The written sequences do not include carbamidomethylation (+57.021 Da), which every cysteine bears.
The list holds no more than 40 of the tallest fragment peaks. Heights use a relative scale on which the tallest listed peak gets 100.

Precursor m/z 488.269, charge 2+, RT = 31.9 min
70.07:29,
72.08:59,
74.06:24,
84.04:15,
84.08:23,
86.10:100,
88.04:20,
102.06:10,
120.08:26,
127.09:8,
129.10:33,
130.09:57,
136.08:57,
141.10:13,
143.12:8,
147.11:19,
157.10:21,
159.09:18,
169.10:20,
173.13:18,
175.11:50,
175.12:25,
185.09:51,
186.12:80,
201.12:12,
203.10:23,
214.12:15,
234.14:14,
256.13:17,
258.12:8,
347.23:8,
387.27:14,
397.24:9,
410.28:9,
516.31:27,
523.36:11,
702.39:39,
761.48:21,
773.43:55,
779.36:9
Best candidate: TTAWELVR
Conf.: 0.99
Mods: none; Monoisotopic mass: 974.5185 Da; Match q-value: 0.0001; From protein: CO-methylating acetyl-CoA synthase (TEPIRE1_0613, F4LVQ2); Protein's organism: Tepidanaerobacter acetatoxydans; Precursor neutral mass: 974.523 Da; Stretches of unproven order: L6-V7
Peak annotations: 72.08 [imm(V)], 74.06 [a1], 84.04 [imm(E-H2O)], 86.10 [imm(L/I)], 102.06 [imm(E)], 159.09 [imm(W)], 175.11 [a2], 175.12 [y1], 185.09 [b2-H2O], 203.10 [b2], 256.13 [b3-H2O], 258.12 [internal AW], 387.27 [y3], 516.31 [y4], 702.39 [y5], 773.43 [y6]

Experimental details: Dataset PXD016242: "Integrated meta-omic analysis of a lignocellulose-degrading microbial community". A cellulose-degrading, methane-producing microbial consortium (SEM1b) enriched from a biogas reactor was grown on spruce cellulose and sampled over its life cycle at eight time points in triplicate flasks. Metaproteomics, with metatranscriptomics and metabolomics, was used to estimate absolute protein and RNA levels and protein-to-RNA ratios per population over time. Experimental condition: organism: SEM1b microbial consortium (Ruminiclostridium thermocellum, Coprothermobacter proteolyticus, Methanothermobacter thermautotrophicus and others); material: cells from culture; medium: spruce cellulose medium; time: 23 h. Proteins were proteolysed with trypsin. Setup: Q Exactive, HCD.